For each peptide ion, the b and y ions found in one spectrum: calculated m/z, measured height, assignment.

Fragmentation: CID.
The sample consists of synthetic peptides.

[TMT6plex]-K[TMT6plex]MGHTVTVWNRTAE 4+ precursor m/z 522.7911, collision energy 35
219.098 | 1 y2
295.648 | 5 y5(2+)
304.854 | 4 b4(3+)
320.145 | 1 y3
338.537 | 27 b5(3+)
359.738 | 1 b2(2+)
371.560 | 42 b6(3+)
388.688 | 21 y6(2+)
405.242 | 34 b7(3+)
438.222 | 24 y7(2+)
456.778 | 32 b4(2+)
476.246 | 5 y4
488.746 | 18 y8(2+)
500.292 | 22 b9(3+)
501.245 | 7 y13(3+)
507.302 | 43 b5(2+)
538.280 | 7 y9(2+)
556.836 | 75 b6(2+)
588.804 | 5 y10(2+)
590.289 | 43 y5
607.360 | 35 b7(2+)
624.022 | 16 b12(3+)
647.701 | 100 b13(3+)
657.333 | 42 y11(2+)
685.844 | 1 y12(2+)
749.934 | 1 b9(2+)
776.369 | 83 y6
875.437 | 13 y7
976.485 | 47 y8

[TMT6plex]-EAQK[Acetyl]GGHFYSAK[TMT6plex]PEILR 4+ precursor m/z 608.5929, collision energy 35
175.119 | 1 y1
359.213 | 3 b1
364.711 | 3 b4(2+)
376.200 | 6 b8(3+)
393.221 | 2 b5(2+)
401.287 | 7 y3
430.250 | 4 b2
490.262 | 39 b7(2+)
492.824 | 4 y6(2+)
528.342 | 5 y7(2+)
530.638 | 21 y11(3+)
549.645 | 20 y12(3+)
558.308 | 10 b3
563.796 | 19 b8(2+)
568.653 | 8 y13(3+)
571.858 | 14 y8(2+)
602.330 | 5 b12(3+)
625.354 | 6 y14(3+)
627.382 | 12 y5
634.681 | 2 b13(3+)
645.327 | 10 b9(2+)
653.390 | 70 y9(2+)
668.041 | 1 y15(3+)
677.695 | 11 b14(3+)
688.843 | 2 b10(2+)
691.720 | 8 y16(3+)
715.390 | 12 b15(3+)
724.362 | 3 b11(2+)
726.924 | 100 y10(2+)
728.414 | 35 b4
753.084 | 15 b16(3+)
785.435 | 9 b5
795.454 | 10 y11(2+)
823.964 | 6 y12(2+)
842.457 | 23 b6
852.475 | 19 y13(2+)
902.991 | 3 b12(2+)
937.528 | 5 y14(2+)
979.516 | 1 b7
984.640 | 1 y6

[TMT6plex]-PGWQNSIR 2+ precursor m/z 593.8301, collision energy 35
175.119 | 21 y1
288.203 | 12 y2
309.172 | 2 y5(2+)
327.223 | 2 b1
375.235 | 20 y3
384.244 | 26 b2
489.278 | 24 y4
570.324 | 72 b3
617.337 | 26 y5
698.382 | 70 b4
803.416 | 31 y6
812.425 | 53 b5
860.437 | 39 y7
899.457 | 100 b6
1012.541 | 94 b7

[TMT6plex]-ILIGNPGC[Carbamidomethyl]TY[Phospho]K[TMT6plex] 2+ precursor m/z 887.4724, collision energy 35
343.254 | 29 b1
376.276 | 11 y1
456.338 | 48 b2
517.733 | 4 y6(2+)
569.422 | 48 b3
574.754 | 1 y7(2+)
619.305 | 6 y2
626.444 | 22 b4
659.807 | 1 y9(2+)
716.349 | 4 y10(2+)
720.353 | 10 y3
740.487 | 93 b5
894.561 | 4 b7
937.405 | 18 y5
1034.458 | 100 y6
1054.592 | 6 b8
1148.501 | 7 y7
1155.639 | 3 b9
1205.522 | 62 y8
1318.606 | 24 y9
1398.669 | 6 b10
1431.690 | 20 y10